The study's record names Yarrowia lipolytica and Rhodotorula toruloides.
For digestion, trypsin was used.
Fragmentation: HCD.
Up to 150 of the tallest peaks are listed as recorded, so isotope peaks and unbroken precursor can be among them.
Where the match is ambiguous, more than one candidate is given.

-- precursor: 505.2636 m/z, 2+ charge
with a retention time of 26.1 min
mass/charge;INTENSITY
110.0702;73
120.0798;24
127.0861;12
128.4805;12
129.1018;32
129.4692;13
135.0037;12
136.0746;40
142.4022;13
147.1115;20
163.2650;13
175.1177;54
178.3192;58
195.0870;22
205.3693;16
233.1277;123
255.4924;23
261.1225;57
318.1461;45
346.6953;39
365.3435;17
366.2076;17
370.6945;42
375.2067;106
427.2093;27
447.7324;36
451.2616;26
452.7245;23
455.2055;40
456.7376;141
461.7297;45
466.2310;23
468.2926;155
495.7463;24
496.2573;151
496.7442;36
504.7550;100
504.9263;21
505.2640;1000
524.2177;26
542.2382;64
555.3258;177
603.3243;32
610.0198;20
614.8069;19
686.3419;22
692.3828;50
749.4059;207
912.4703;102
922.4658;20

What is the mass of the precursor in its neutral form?
The neutral mass is 1008.513 Da, from (m/z − 1.00728) × 2.

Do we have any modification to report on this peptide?
None.

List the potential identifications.
1) PYGHSPPVR	high, 99%

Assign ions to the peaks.
110.0702 is immonium H | 136.0746 is immonium Y | 175.1177 is y1 | 195.0870 is int GH | 233.1277 is a2 | 261.1225 is b2 | 318.1461 is b3 | 346.6953 is y6²⁺ | 375.2067 is y7²⁺ | 427.2093 is a4 | 447.7324 is y8-H2O²⁺ | 451.2616 is y4-NH3 | 455.2055 is b4 | 456.7376 is y8²⁺ | 468.2926 is y4 | 496.2573 is parent-H2O²⁺ | 505.2640 is parent²⁺ | 542.2382 is b5 | 555.3258 is y5 | 692.3828 is y6 | 749.4059 is y7 | 912.4703 is y8